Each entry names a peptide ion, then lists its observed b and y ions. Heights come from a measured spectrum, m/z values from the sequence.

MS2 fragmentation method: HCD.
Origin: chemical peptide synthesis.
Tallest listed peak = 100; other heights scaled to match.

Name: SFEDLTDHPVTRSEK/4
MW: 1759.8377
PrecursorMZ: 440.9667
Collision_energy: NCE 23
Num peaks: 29
147.113 5 y1
235.108 54 b2
272.824 1 y7³⁺
276.155 1 y2
310.672 1 y5²⁺
318.510 4 y8³⁺
356.853 2 y9³⁺
360.206 1 y6²⁺
363.187 1 y3
364.150 4 b3
390.535 11 y10³⁺
408.732 41 y7²⁺
428.230 29 y11³⁺
466.572 36 y12³⁺
477.262 41 y8²⁺
479.177 2 b4
509.586 40 y13³⁺
534.775 34 y9²⁺
538.918 1 b14³⁺
558.609 20 y14³⁺
585.299 100 y10²⁺
592.261 1 b5
620.336 3 y5
641.841 38 y11²⁺
699.355 35 y12²⁺
719.405 1 y6
763.876 6 y13²⁺
816.457 12 y7
953.516 1 y8

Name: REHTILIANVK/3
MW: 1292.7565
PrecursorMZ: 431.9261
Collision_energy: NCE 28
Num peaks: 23
147.113 18 y1
212.109 14 b3²⁺
246.181 7 y2
262.632 47 b4²⁺
272.676 2 y5²⁺
286.151 6 b2
319.174 24 b5²⁺
329.218 2 y6²⁺
360.224 10 y3
375.716 23 b6²⁺
423.210 37 b3
431.261 50 y4
432.259 47 b7²⁺
467.777 8 b8²⁺
524.258 41 b4
524.799 2 b9²⁺
544.345 58 y5
637.342 23 b5
657.429 100 y6
750.426 13 b6
770.513 12 y7
863.510 2 b7
1048.590 2 b9

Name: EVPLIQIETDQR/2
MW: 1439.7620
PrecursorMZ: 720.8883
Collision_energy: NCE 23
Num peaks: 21
175.119 1 y1
229.118 3 b2
303.178 6 y2
326.171 1 b3
418.204 1 y3
439.255 2 b4
445.222 1 y7²⁺
501.764 1 y8²⁺
519.252 3 y4
552.339 3 b5
606.833 100 y10²⁺
648.295 7 y5
656.367 1 y11²⁺
680.398 1 b6
761.379 7 y6
793.482 1 b7
889.437 16 y7
922.524 1 b8
1002.521 7 y8
1115.605 2 y9
1212.658 9 y10

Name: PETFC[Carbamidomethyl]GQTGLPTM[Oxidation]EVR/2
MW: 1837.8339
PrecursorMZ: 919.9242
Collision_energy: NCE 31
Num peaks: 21
175.119 14 y1
227.103 28 b2
274.187 9 y2
328.150 33 b3
403.230 3 y3
475.219 15 b4
635.249 9 b5
748.366 100 y6
806.877 4 y14²⁺
820.329 12 b7
861.450 6 y7
918.471 41 y8
921.377 4 b8
978.399 6 b9
1019.519 40 y9
1091.483 19 b10
1147.578 9 y10
1204.599 35 y11
1364.630 30 y12
1511.698 5 y13
1612.746 5 y14

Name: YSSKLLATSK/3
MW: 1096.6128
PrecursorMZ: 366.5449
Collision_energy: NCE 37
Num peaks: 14
147.113 62 y1
233.618 1 b4²⁺
234.145 100 y2
251.103 5 b2
260.160 1 y5²⁺
335.193 67 y3
380.750 3 y7²⁺
406.230 63 y4
424.266 1 y8²⁺
466.230 1 b4
519.314 44 y5
579.314 6 b5
632.398 38 y6
760.493 5 y7

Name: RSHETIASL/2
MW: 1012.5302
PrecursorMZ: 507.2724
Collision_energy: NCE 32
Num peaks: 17
110.071 1 Imm-H
132.102 23 y1
219.134 52 y2
244.140 2 b2
255.625 15 b4²⁺
290.171 5 y3
306.148 100 b5²⁺
362.690 35 b6²⁺
381.199 12 b3
398.209 31 b7²⁺
403.255 1 y4
441.725 10 b8²⁺
510.242 18 b4
611.290 63 b5
724.374 33 b6
795.411 37 b7
882.443 8 b8

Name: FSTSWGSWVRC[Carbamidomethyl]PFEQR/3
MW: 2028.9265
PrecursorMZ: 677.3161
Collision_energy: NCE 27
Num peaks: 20
175.119 4 y1
235.108 23 b2
290.148 1 y4²⁺
303.178 10 y2
336.155 2 b3
338.674 2 y5²⁺
423.187 2 b4
496.740 4 y7²⁺
546.274 6 y8²⁺
579.289 1 y4
609.267 1 b5
639.314 9 y9²⁺
676.341 3 y5
682.830 15 y10²⁺
711.341 100 y11²⁺
804.380 76 y12²⁺
836.372 3 y6
847.896 76 y13²⁺
898.420 96 y14²⁺
941.936 55 y15²⁺

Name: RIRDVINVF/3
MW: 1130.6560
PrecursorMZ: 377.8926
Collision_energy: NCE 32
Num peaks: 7
166.086 48 y1
271.164 58 b4²⁺
320.698 19 b5²⁺
377.240 19 b6²⁺
434.262 100 b7²⁺
640.389 4 b5
867.516 10 b7

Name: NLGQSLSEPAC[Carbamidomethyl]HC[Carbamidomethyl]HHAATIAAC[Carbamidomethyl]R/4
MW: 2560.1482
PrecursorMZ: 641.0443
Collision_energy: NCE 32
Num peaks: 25
175.119 17 y1
228.134 41 b2
285.156 7 b3
406.187 10 y3
413.214 3 b4
477.224 19 y4
485.748 11 y9²⁺
554.277 4 y10²⁺
578.257 30 y15³⁺
590.308 6 y5
634.293 7 y11²⁺
650.282 6 y17³⁺
691.356 16 y6
702.822 13 y12²⁺
716.988 4 y19³⁺
762.393 25 y7
782.838 12 y13²⁺
818.356 15 y14²⁺
833.430 30 y8
866.883 100 y15²⁺
931.404 8 y16²⁺
970.489 18 y9
974.920 37 y17²⁺
1074.978 9 y19²⁺
1107.548 11 y10